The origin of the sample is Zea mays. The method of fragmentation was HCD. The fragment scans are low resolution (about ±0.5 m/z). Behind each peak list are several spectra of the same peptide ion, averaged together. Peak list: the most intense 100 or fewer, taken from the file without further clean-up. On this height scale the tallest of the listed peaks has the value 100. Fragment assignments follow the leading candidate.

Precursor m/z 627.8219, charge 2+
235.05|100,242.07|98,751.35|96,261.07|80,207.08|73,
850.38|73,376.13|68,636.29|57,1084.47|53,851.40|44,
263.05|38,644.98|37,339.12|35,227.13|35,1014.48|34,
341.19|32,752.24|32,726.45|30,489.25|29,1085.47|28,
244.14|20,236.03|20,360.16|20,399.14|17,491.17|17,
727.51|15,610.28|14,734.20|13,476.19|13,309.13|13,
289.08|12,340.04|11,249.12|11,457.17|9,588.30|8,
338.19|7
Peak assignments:
261.07	y2
376.13	y3
489.25	y4
636.29	y5
751.35	y6
850.38	y7
1084.47	y9
242.07	b3
244.14	y2-17
734.20	y6-17
476.19	a5
752.24	y6 iso1
851.40	y7 iso1
1085.47	y9 iso1
Leading candidate: GLAYVDFLDNK
Certainty: confident, 99%
Mods: none
Elemental formula: C58H87N13O18
Monoisotopic mass: 1253.6292 Da
Backbone bonds with an ion: 8 of 10
Residues whose order the peaks leave open: G1-L2, N10-K11